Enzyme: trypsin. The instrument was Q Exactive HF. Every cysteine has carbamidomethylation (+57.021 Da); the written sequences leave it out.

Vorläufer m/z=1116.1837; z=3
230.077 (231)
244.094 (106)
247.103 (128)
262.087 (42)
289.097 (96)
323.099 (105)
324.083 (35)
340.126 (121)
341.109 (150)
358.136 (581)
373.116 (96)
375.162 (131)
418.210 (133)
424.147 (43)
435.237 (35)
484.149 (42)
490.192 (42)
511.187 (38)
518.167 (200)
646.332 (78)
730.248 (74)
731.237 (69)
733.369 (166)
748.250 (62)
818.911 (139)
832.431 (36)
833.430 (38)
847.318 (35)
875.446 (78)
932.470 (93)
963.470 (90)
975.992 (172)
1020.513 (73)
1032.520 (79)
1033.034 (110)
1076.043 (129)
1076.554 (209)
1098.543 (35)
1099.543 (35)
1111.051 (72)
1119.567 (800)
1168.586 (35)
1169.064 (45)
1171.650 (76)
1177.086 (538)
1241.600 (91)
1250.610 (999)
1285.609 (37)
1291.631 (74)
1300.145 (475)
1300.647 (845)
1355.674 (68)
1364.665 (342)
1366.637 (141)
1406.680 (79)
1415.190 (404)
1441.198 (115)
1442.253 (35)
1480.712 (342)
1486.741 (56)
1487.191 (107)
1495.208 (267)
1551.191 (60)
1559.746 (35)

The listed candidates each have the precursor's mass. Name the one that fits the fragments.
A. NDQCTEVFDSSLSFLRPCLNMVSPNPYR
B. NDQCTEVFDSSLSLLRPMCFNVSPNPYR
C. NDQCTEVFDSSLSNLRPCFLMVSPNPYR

Answer: C (NDQCTEVFDSSLSNLRPCFLMVSPNPYR). b and y ions matched in the spectrum: 21 for A, 20 for B and 25 for C.

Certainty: 99%
Interpreted peaks:
435.237	y3
646.332	y5
733.369	y6
832.431	y7
963.470	y8
1076.554	y9
1480.712	y12
818.911	y13^2+
875.446	y14^2+
932.470	y15^2+
975.992	y16^2+
1032.520	y17^2+
1076.043	y18^2+
1119.567	y19^2+
1177.086	y20^2+
1250.610	y21^2+
1300.145	y22^2+
1364.665	y23^2+
1415.190	y24^2+
1495.208	y25^2+
230.077	b2
358.136	b3
518.167	b4
748.250	b6
847.318	b7
418.210	y3-17
1366.637	y11-17
1111.051	y19-17^2+
1241.600	y21-18^2+
1291.631	y22-17^2+
1355.674	y23-18^2+
1406.680	y24-17^2+
340.126	b3-18
341.109	b3-17
730.248	b6-18
731.237	b6-17
244.094	int DQ
262.087	int CT
289.097	int QC
833.430	y7 13C
1300.647	y22^2+ 13C